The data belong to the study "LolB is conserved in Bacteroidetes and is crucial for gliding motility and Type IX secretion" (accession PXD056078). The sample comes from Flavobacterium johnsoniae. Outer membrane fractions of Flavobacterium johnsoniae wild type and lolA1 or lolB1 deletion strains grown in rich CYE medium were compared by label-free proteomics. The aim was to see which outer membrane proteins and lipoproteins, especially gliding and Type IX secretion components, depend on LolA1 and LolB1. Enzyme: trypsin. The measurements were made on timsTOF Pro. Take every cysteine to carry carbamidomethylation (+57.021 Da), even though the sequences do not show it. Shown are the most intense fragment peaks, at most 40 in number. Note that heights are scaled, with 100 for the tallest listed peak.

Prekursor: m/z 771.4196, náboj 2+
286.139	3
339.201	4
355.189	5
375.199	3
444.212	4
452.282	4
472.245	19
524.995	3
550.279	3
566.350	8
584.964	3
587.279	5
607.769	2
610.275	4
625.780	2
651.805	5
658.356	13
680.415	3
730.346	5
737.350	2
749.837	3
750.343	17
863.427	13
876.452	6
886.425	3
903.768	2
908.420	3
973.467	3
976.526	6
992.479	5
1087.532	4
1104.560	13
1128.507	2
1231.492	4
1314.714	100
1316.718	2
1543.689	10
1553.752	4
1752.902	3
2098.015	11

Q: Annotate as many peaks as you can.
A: y3 +AER (375.20), y4 +P (472.25), y5 +D (587.28), y6 +Y (750.34), y7 +L (863.43), y8 +I (976.53), y9 +Q (1104.56), y11 +PI (1314.71), y9-NH3 (1087.53), internal PIQ (339.20)

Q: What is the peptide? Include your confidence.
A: NIPIQILYDPAER - 99%

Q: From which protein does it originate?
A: Glycosyltransferase involved in cell wall bisynthesis (SAMN05444388_101868, A0A1M5HHV9), residues 200 to 212.

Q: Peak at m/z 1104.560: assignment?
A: Ion: y9. m/z: 1104.560. Corresponds to the last 9 residues (QILYDPAER), charge 1+.

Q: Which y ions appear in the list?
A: y3, y4, y5, y6, y7, y8, y9 and y11.